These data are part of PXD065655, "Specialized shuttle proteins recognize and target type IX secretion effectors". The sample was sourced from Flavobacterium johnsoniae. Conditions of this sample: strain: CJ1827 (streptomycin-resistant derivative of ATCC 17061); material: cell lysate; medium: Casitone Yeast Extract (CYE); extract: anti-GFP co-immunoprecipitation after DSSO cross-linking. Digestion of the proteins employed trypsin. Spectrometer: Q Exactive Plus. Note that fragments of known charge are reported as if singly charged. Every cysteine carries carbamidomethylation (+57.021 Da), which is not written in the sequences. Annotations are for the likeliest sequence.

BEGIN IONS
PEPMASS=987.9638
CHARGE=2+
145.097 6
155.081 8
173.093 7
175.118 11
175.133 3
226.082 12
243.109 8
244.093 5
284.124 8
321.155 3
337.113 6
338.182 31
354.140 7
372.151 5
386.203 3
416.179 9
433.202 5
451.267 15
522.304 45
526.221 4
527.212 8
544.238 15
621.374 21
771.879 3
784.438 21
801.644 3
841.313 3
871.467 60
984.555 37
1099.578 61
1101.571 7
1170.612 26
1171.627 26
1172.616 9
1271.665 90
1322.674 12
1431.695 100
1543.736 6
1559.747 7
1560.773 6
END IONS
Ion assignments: 175.118 -> y1 +R, 338.182 -> y2 +Y, 451.267 -> y3 +I, 522.304 -> y4 +A, 621.374 -> y5 +V, 784.438 -> y6 +Y, 871.467 -> y7 +S, 984.555 -> y8 +L, 1099.578 -> y9 +D, 1170.612 -> y10 +A, 1271.665 -> y11 +T, 1431.695 -> y12 +C, 1559.747 -> y13 +Q, 173.093 -> b2 +AT, 416.179 -> b4 +EN, 544.238 -> b5 +Q, 321.155 -> y2-NH3, 771.879 -> y13-NH3²⁺, 155.081 -> b2-H2O, 284.124 -> b3-H2O, 526.221 -> b5-H2O, 527.212 -> b5-NH3, 145.097 -> a2, 226.082 -> EN-H2O internal, 243.109 -> NQ internal, 244.093 -> EN internal, 354.140 -> ENQ-H2O internal, 372.151 -> ENQ internal
Proposed sequence: ATENQCTADLSYVAIYR, probability 0.99
Mods: only the fixed ones; Chemical formula: C84H131N23O30S; Monoisotopic mass: 1973.9153 Da; Error: -1.1 ppm; Matched intensity: 88%; Bond coverage: 14 of 16; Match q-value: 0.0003; From protein: Uncharacterized protein (SAMN05444388_11390, A0A1M5UBV6); Residues: 46-62; Precursor neutral mass: 1973.913 Da